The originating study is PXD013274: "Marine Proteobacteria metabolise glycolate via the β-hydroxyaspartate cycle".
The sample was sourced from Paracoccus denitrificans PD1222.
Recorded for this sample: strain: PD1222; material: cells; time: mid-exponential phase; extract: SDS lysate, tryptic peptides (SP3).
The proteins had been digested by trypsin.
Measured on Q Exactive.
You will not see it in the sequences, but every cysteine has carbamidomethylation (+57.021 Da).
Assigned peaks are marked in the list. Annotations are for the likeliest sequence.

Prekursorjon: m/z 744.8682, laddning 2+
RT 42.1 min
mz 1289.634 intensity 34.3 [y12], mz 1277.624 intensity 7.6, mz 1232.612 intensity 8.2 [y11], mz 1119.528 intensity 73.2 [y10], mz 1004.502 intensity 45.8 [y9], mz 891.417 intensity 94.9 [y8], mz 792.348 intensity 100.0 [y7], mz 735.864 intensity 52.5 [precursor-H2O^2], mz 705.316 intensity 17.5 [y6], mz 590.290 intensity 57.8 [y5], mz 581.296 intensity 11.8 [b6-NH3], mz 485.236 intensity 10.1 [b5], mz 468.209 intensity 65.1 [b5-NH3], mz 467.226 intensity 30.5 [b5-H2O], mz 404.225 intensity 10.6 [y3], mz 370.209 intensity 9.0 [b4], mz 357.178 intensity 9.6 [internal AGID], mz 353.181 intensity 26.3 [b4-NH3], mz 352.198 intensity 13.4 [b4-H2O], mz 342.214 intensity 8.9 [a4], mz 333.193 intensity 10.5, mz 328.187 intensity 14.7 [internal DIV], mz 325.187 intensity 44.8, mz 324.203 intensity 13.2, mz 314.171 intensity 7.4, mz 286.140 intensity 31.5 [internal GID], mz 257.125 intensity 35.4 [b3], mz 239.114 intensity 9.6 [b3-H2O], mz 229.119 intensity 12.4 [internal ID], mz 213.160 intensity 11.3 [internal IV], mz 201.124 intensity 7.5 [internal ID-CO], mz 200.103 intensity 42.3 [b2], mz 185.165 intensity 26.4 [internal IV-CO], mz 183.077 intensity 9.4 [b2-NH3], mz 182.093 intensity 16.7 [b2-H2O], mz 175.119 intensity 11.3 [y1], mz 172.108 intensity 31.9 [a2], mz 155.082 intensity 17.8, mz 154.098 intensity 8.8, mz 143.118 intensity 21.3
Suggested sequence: QAGIDIVSDGEQTR, almost certain, 99%
Calculated mass: 1487.7216 Da | Error: +0.2 ppm | Backbone bonds with an ion: 10 of 13 | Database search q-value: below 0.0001 | Protein match: Methionine synthase (B12-independent) (Pden_1355, A1B1R3) | Location: 53-66 | Measured neutral mass: 1487.722 Da